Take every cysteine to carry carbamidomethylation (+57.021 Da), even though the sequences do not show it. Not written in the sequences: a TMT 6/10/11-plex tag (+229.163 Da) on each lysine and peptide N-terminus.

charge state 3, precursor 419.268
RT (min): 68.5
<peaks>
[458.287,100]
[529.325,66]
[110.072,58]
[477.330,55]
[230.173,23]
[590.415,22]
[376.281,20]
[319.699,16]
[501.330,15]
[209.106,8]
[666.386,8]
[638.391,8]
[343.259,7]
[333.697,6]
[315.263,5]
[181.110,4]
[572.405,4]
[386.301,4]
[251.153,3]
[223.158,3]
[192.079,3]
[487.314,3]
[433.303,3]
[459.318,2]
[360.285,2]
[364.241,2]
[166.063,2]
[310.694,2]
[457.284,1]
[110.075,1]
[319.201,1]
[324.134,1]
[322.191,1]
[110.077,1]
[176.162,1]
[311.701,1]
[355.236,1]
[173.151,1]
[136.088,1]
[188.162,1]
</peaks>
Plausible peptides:
#1 IDAHLTK	firm, 99%
Modifications: only the fixed ones
Elemental formula: C51[13C]8H100N12[15N]2O15
Calculated monoisotopic mass: 1254.7702 Da
Bonds covered: 6 of 6
Species: Desulfitobacterium hafniense
Measured neutral mass: 1254.782 Da
Order not fixed by the main ion series: none
Ion assignments: 458.287 [b2], 529.325 [b3], 110.072 [immonium H], 477.330 [y2], 230.173 [whole tag], 590.415 [y3], 376.281 [y1], 501.330 [a3], 209.106 [int. AH], 666.386 [b4], 638.391 [a4], 343.259 [b1], 333.697 [b4^2], 315.263 [a1], 181.110 [int. AH-CO], 572.405 [y3-H2O], 251.153 [int. HL], 223.158 [int. HL-CO], 459.318 [y2-H2O], 364.241 [y4^2], 324.134 [int. DAH], 322.191 [int. AHL], 355.236 [y4-H2O^2]

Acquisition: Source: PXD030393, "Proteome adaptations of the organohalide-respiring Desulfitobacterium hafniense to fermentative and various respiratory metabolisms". The sample analysed here came from Desulfitobacterium hafniense DCB-2. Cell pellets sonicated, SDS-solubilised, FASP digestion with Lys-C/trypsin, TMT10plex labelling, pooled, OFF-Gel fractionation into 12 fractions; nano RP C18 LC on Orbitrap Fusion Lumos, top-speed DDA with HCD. Recorded for this sample: strain: DCB-2; material: cells; extract: OFF-Gel peptide fraction; fraction: 09. The protease used was trypsin. The spectra come from Orbitrap Fusion Lumos, and fragmentation was by HCD.